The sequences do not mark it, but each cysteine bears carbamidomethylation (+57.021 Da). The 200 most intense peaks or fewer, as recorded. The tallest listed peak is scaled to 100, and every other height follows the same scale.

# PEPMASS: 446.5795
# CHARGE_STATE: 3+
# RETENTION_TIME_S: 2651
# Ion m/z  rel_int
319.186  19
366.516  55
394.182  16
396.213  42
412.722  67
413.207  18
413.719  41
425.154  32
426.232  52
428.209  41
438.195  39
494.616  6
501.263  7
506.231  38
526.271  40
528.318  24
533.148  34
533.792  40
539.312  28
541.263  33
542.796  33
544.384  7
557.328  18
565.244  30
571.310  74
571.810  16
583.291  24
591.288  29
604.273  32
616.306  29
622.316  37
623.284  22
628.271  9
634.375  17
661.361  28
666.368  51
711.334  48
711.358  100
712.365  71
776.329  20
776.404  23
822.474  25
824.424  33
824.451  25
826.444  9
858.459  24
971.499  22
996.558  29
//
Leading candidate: VPGLFIGQHAGGGK, 90%
Chemical formula: C61H96N18O16
Share of listed intensity explained: 32%
Backbone bonds with an ion: 6 of 13
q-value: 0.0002
Neutral mass: 1336.717 Da
Fragment annotation: internal GQHA = 394.182, y9++ = 412.722, y6 = 526.271, internal PGLFI = 528.318, y11++ = 542.796, y12++ = 571.310, y12++ iso1 = 571.810, y8 = 711.358, y8 iso1 = 712.365, y9 = 824.424, y10 = 971.499

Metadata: Source species: Flavobacterium johnsoniae. Recorded for this sample: medium: CYE medium. Cleaved with trypsin. MS used: timsTOF Pro.